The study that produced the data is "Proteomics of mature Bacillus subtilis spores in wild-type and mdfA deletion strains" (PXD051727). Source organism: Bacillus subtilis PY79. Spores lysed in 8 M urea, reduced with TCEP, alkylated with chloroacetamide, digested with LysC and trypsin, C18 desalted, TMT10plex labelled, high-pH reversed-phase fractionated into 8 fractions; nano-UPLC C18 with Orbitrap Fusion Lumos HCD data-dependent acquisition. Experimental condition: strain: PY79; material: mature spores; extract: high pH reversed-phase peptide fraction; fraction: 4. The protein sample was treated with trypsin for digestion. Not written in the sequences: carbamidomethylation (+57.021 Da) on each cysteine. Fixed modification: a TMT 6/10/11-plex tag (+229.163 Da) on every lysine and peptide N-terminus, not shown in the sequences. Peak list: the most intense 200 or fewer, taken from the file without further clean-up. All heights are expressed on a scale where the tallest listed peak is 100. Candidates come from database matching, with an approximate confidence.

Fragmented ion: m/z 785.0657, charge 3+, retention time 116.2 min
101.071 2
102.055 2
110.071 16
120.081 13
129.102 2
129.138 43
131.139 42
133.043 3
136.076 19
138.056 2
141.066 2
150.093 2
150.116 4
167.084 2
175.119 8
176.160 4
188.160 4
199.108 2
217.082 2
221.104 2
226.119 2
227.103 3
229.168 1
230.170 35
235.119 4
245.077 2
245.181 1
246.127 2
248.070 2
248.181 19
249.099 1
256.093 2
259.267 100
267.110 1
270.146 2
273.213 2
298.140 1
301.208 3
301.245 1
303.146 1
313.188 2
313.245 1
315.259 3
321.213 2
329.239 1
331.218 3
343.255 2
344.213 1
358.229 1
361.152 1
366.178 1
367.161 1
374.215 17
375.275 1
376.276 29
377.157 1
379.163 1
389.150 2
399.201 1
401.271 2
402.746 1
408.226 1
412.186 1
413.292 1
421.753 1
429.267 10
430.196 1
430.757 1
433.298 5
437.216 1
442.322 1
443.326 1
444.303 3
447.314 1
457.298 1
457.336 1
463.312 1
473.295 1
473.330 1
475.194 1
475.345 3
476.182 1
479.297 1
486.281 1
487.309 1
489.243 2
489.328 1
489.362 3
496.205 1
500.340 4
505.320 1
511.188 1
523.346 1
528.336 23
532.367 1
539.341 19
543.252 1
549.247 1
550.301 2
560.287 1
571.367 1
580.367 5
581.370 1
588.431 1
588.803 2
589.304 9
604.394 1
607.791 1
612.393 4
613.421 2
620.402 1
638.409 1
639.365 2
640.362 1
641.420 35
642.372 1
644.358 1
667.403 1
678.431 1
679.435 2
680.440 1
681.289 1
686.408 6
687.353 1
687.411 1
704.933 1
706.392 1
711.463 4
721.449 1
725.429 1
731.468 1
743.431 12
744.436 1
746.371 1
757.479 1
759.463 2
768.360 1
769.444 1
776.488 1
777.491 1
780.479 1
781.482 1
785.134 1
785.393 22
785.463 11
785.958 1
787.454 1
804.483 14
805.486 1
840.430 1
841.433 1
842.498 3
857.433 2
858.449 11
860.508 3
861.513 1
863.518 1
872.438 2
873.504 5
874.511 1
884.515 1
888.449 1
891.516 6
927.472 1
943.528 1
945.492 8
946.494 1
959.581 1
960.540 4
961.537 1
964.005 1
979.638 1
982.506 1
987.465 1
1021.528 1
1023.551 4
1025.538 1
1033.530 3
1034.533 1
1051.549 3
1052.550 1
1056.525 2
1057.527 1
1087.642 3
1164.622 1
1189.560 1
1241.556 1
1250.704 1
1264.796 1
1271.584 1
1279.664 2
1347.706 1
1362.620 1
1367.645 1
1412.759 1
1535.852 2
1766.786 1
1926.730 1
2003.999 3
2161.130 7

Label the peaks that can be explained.
376.28 y1 +K
539.34 y2 +Y
686.41 y3 +F
743.43 y4 +G
945.49 y6 +SN(deam)
1189.56 y8 +DE
301.21 b1 +A
429.27 b2 +Q
528.34 b3 +V
641.42 b4 +L
804.48 b5 +Y
891.52 b6 +S
1051.55 b7 +C
1164.62 b8 +I
1279.66 b9 +D
927.47 y6-18
1056.53 y7-18
787.45 b5-17
873.50 b6-18
1033.53 b7-18
273.21 a1
401.27 a2
500.34 a3
613.42 a4
776.49 a5
863.52 a6
1023.55 a7
361.15 internal SCI
389.15 internal CID
476.18 internal SCID
101.07 imm Q
102.06 imm E
120.08 imm F
133.04 imm C(cam)
136.08 imm Y
230.17 tag ion
129.14 reporter
131.14 reporter
687.41 y3 isotope
744.44 y4 isotope
777.49 a5 isotope
805.49 b5 isotope
874.51 b6-18 isotope
946.49 y6 isotope
1034.53 b7-18 isotope
1052.55 b7 isotope
1057.53 y7-18 isotope

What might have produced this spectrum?
AQVLYSCIDESN(deam)GFYK, probability 99%

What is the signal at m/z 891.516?
The identity of the m/z 891.516 peak is b6: the first 6 residues (AQVLYS), charge 1+.

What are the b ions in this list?
b1, b2, b3, b4, b5, b6, b7, b8 and b9.

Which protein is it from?
Phosphoserine aminotransferase (serC, P80862), residues 269 to 284.